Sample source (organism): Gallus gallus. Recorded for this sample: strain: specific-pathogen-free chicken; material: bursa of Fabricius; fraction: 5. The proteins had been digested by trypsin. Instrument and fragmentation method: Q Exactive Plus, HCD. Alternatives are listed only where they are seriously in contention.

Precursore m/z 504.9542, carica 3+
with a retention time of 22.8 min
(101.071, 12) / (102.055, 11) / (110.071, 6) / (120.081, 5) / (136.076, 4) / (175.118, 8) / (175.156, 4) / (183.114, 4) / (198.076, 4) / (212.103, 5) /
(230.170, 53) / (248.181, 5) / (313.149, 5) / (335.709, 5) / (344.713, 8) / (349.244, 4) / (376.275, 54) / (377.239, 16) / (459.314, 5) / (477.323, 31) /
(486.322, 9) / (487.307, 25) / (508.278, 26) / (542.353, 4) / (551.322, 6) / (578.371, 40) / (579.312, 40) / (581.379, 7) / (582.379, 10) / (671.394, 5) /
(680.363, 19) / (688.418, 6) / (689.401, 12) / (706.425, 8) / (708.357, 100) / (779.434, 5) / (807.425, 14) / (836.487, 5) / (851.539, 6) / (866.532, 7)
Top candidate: [TMT6plex]-FMAEVQTTK[TMT6plex] [99%]
Modified residues: a TMT 6/10/11-plex tag on the N-terminus and a TMT 6/10/11-plex tag on K9
Elemental formula: C62[13C]8H115N13[15N]2O19S
Calculated monoisotopic mass: 1511.8423 Da
Precursor error: -1.0 ppm
Bonds covered: 8 of 8
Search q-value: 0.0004
Source protein: Signal transducer and activator of transcription (STAT6, A0A8V1A4W2)
Species: Gallus gallus
Observed mass: 1511.841 Da
Stretches of unproven order: none
Peak annotations:
m/z 101.071: imm. Q
m/z 102.055: imm. E
m/z 120.081: imm. F
m/z 230.170: intact tag
m/z 344.713: y4-H2O++
m/z 349.244: a1
m/z 376.275: y1
m/z 377.239: b1
m/z 459.314: y2-H2O
m/z 477.323: y2
m/z 508.278: b2
m/z 551.322: a3
m/z 578.371: y3
m/z 579.312: b3
m/z 680.363: a4
m/z 688.418: y4-H2O
m/z 689.401: y4-NH3
m/z 706.425: y4
m/z 708.357: b4
m/z 779.434: a5
m/z 807.425: b5